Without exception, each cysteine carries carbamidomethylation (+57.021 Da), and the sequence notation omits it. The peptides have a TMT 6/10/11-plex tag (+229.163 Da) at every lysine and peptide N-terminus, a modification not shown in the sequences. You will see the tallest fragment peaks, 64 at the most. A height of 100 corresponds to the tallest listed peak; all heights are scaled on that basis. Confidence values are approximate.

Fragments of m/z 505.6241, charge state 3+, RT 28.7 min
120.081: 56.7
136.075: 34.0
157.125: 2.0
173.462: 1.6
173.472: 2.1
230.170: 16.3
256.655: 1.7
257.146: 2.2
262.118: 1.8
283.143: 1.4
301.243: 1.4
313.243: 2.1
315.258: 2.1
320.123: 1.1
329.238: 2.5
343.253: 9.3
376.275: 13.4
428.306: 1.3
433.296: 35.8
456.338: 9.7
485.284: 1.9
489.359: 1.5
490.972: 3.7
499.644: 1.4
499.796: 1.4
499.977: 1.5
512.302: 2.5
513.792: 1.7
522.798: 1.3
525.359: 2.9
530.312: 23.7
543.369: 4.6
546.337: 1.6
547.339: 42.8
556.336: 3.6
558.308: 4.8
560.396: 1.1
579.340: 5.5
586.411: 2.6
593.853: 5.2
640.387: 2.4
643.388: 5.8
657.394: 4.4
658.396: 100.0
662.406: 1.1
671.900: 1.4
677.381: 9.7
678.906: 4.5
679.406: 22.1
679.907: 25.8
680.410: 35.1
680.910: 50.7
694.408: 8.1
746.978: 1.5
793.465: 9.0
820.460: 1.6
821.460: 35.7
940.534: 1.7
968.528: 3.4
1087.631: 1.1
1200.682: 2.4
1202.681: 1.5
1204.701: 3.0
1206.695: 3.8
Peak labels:
m/z 376.28: y1 +K
m/z 433.30: y2 +G
m/z 547.34: y3 +N
m/z 694.41: y4 +F
m/z 343.25: b1 +L
m/z 456.34: b2 +I
m/z 543.37: b3 +S
m/z 658.40: b4 +D
m/z 821.46: b5 +Y
m/z 968.53: b6 +F
m/z 530.31: y3-NH3
m/z 677.38: y4-NH3
m/z 525.36: b3-H2O
m/z 640.39: b4-H2O
m/z 315.26: a1
m/z 793.47: a5
m/z 940.53: a6
m/z 262.12: int(FN)
m/z 120.08: F immonium
m/z 136.08: Y immonium
m/z 230.17: intact tag
Top candidate: LISDYFNGK
Confidence in the match: 0.99
PTMs: only the fixed ones
Molecular formula: C65[13C]8H113N13[15N]2O19
Theoretical neutral mass: 1513.8546 Da
Precursor mass error: -2.7 ppm
Share of listed intensity explained: 65%
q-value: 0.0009
Source protein: Heat shock protein 70-like protein (CTHT_0007430, G0RYP6)
Taxon: Chaetomium thermophilum

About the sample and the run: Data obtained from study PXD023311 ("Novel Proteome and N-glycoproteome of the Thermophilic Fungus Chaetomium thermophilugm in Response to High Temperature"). The biological source of the sample is Thermochaetoides thermophila. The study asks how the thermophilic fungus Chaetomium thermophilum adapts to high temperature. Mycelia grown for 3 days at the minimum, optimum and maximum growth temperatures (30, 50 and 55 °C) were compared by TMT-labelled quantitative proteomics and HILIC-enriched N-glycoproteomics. Sample details: strain: CGMCC 3.17990; material: mycelium; medium: CCM medium; time: 3 days growth; temperature: 30, 50 and 55 °C mixed in one TMT set; fraction: 17. Digestion: trypsin. Which instrument and fragmentation? Q Exactive Plus and HCD.